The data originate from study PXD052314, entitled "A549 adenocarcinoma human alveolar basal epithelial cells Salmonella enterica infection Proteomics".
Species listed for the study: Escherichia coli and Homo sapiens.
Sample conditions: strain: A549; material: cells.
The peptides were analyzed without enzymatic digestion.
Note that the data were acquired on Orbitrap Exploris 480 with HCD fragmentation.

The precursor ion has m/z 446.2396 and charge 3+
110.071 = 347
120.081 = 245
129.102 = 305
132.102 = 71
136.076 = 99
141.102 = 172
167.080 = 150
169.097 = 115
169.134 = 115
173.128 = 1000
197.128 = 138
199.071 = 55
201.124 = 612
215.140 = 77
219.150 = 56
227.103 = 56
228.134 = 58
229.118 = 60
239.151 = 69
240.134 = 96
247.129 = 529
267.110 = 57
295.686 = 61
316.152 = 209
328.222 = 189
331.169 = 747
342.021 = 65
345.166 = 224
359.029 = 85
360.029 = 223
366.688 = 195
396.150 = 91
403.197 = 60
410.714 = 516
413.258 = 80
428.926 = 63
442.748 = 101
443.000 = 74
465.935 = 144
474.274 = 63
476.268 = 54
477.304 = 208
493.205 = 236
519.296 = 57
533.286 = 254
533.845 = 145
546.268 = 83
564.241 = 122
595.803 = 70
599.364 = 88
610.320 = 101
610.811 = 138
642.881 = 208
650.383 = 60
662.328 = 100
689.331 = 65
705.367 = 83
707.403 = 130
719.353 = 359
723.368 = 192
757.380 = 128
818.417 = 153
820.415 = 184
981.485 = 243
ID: VQKYVGEGARMV
Match confidence: probable
PTMs: none
Theoretical neutral mass: 1335.6969 Da
Precursor error: +0.0 ppm
Intensity explained: 15%
Protein: 26S proteasome regulatory subunit 7 (PSMC2, P35998)
Taxon: Homo sapiens
Measured neutral mass: 1335.697 Da
Stretches of unproven order: V1-Q2, A9-M11
Fragment annotation: y4 476.268 | y5 +G 533.286 | y6 +E 662.328 | y7 +G 719.353 | y8 +V 818.417 | y9 +Y 981.485 | b2 +VQ 228.134 | b4 +KY 519.296 | b11++ 610.320 | y11-NH3++ 610.811 | imm(Y) 136.076